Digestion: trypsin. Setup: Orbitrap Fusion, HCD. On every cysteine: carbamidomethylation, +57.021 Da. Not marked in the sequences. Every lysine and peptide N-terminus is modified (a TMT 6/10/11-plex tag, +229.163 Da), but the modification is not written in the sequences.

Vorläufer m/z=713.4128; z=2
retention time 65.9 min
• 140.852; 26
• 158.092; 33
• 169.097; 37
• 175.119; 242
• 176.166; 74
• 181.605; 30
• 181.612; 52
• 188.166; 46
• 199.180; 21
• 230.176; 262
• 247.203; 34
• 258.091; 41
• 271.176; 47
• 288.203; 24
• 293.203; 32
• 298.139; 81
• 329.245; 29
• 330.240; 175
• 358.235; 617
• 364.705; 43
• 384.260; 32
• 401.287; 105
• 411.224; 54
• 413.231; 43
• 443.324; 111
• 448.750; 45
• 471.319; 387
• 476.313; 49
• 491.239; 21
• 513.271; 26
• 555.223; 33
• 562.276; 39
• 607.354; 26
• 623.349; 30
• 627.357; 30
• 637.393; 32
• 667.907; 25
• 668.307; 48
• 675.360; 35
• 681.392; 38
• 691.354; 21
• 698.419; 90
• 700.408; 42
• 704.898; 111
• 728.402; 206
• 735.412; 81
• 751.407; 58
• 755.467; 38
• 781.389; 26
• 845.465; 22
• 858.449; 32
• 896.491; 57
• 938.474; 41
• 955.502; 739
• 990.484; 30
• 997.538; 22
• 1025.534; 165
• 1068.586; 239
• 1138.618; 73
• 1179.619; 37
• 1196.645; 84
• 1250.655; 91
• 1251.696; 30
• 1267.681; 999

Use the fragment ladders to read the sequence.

Neutral mass 1424.811 Da (precursor m/z 713.4128, 2+).

y series, C-terminal residue first, counted from water plus a proton (19.018):
y1 175.119: +156.101 = R
y2 288.203: +113.084 = L/I
y3 401.287: +113.084 = L/I
y ion 698.419: +297.132 = a gap that this step does not resolve
y ion 858.449: +160.030 = C(+57.02)
y ion 955.502: +97.053 = P
y ion 1068.586: +113.084 = L/I
From the final y ion to the whole peptide (MH+): 357.23 = Q with the terminal +229.16

The b ladder begins at 1.007 (a proton) and is read from the N-terminus:
b ion 728.402: +727.395 = a gap that this step does not resolve
b ion 896.491: +168.089 = a gap that may be A + P (this step gives no order)
b ion 1025.534: +129.043 = E
b ion 1138.618: +113.084 = L/I
b ion 1251.696: +113.078 = L/I
From the final b ion to the whole peptide (MH+ minus water): 156.11 = R

That gives QLPC[gap 168.089]ELLR; these steps do not settle the rest. L is written for L/I.

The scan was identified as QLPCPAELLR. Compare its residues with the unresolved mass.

The gap of 168.089 is PA, calculated 168.090.
Peptide mass: 1424.801 Da (calculated).

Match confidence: near certain, 99%
Ions assigned:
y1 +R 175.119
y2 +L 288.203
y3 +L 401.287
y6 +PAE 698.419
y7 +C 858.449
y8 +P 955.502
y9 +L 1068.586
b4 728.402
b6 +PA 896.491
b7 +E 1025.534
b8 +L 1138.618
b9 +L 1251.696
y1-NH3 158.092
y2-NH3 271.176
y3-NH3 384.260
y6-NH3 681.392
y8-NH3 938.474
a7 997.538
parent-NH3^2 704.898
internal PA 169.097
internal PC 258.091
internal PAE 298.139
internal PAEL 411.224
internal PCPAE 555.223
internal PCPAEL 668.307